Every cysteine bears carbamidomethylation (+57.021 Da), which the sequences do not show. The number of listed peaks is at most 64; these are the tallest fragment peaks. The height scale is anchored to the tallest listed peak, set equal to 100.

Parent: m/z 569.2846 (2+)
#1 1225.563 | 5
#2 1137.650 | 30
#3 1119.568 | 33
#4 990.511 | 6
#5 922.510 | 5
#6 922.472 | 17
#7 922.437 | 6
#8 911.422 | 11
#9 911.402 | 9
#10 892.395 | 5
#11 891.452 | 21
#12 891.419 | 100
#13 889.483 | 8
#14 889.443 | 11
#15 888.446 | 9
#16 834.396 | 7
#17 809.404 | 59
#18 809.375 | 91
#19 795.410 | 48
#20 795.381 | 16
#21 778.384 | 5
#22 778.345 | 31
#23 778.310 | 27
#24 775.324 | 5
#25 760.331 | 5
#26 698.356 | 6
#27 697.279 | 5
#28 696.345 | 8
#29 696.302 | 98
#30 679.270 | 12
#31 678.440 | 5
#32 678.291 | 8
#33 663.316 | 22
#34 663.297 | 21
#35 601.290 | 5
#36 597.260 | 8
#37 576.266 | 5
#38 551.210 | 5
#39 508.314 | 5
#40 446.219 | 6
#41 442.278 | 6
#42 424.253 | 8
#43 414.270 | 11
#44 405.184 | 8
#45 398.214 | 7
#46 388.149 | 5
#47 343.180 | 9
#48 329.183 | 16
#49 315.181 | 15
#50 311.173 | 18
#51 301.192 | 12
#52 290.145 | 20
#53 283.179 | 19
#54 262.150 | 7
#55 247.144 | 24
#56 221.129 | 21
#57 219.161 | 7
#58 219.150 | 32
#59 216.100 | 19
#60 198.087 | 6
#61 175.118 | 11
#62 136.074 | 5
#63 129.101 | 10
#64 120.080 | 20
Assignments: 175.12: y1 +R | 262.15: y2 +S | 576.27: y5 +NAE | 663.30: y6 +S | 778.35: y7 +D | 891.42: y8 +L | 446.22: y8++ | 247.14: b2 +FV | 760.33: y7-H2O | 219.15: a2 | 120.08: imm(F)
Best hit: FVLDSNAESR [0.95]
Molecular formula: C48H76N14O18 | Precursor error: +7.4 ppm | Share of listed intensity explained: 24% | Bond coverage: 6 of 9 | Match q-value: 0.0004 | Order taken from the database: F1-V2, N6-E8

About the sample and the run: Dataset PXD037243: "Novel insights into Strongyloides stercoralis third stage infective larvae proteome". The sample material stems from Strongyloides stercoralis. Experimental condition: material: infective third-stage larvae (iL3); time: 3 days agar plate culture; extract: RapiGest SF in TEAB lysate, tryptic digest. The peptides come from proteins digested with trypsin. Spectrometer: TripleTOF 5600.